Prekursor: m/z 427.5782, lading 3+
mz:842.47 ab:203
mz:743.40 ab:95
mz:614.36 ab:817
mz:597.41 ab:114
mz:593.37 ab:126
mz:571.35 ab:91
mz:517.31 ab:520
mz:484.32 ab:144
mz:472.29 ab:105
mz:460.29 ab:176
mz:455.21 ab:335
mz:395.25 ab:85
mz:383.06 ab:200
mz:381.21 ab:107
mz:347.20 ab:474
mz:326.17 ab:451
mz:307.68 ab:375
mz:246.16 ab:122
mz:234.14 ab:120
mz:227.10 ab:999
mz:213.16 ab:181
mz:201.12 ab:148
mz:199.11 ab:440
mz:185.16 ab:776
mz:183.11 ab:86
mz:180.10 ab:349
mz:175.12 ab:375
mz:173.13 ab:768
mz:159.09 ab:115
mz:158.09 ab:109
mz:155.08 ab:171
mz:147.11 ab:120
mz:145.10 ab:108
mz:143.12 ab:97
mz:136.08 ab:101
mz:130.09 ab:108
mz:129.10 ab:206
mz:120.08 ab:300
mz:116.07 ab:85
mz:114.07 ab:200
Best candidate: VLPEVEPGLTAR (confidence 99%)
Elemental formula: C57H97N15O18 | Explained intensity: 63% | Cleavages seen: 9 of 11 | Protein's organism: Homo sapiens | Neutral mass: 1279.713 Da | Order taken from the database: V1-L2, P3-E4
Matched peaks: 227.10 [int PE] | 614.36 [y6+] | 185.16 [a2+] | 517.31 [y5+] | 347.20 [y3+] | 326.17 [int PEV] | 199.11 [int PE-CO] | 175.12 [y1+] | 307.68 [y6++] | 455.21 [int PEVE] | 842.47 [y8+] | 213.16 [b2+] | 460.29 [y4+] | 155.08 [int PG] | 246.16 [y2+] | 158.09 [y1-NH3+] | 743.40 [y7+]

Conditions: This sample is of Homo sapiens origin. Conditions of this sample: material: urine; clinical group: healthy; extract: protein fraction (ultrafiltration retentate, digested); fraction: fraction 3-5; method: LC-MS/MS, Q Exactive. The spectra were recorded with HCD fragmentation.